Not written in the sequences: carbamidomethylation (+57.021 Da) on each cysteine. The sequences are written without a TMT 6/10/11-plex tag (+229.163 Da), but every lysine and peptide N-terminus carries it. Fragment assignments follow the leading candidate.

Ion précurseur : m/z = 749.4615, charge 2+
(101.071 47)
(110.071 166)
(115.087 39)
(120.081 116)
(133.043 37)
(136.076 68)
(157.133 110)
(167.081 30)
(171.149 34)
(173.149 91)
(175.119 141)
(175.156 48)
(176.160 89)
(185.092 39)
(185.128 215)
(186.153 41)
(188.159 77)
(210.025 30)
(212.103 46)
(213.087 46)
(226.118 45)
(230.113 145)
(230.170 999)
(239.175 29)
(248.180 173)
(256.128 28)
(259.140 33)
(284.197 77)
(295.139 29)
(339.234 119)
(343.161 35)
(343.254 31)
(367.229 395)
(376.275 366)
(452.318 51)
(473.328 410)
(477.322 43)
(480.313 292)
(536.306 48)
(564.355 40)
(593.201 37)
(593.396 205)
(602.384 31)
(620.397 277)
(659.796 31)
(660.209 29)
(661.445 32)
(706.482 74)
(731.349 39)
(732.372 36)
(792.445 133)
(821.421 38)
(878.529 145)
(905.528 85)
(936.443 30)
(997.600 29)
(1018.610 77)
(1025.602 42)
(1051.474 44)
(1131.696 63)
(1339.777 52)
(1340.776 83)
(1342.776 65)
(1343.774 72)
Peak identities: {"230.170": "tag ion", "473.328": "y_2", "367.229": "b_1", "376.275": "y_1", "480.313": "b_2", "620.397": "y_3", "593.396": "b_3", "110.071": "imm H", "878.529": "b_6", "792.445": "y_5", "339.234": "a_1", "120.081": "imm F", "905.528": "y_6", "1018.610": "y_7", "284.197": "LLG internal", "706.482": "b_4", "1131.696": "y_8", "452.318": "a_2", "1025.602": "b_7", "602.384": "y_3-H2O", "997.600": "a_7"}
Candidates:
#1 HLLLGDFPK [firm]
Chemical formula: C66[13C]8H118N14[15N]2O16
Explained intensity: 62%
Backbone bonds with an ion: 7 of 8
Protein's organism: Mus musculus
Measured neutral mass: 1496.908 Da

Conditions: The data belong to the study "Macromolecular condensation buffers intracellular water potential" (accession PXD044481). The origin of the sample is Mus musculus. Experimental condition: material: primary lung fibroblasts; tmt channels: control, hypoosmotic, hyperosmotic, low temperature, high temperature (duplicates) mixed in one run. The peptides come from proteins digested with trypsin. How were the spectra acquired? On Q Exactive, using HCD.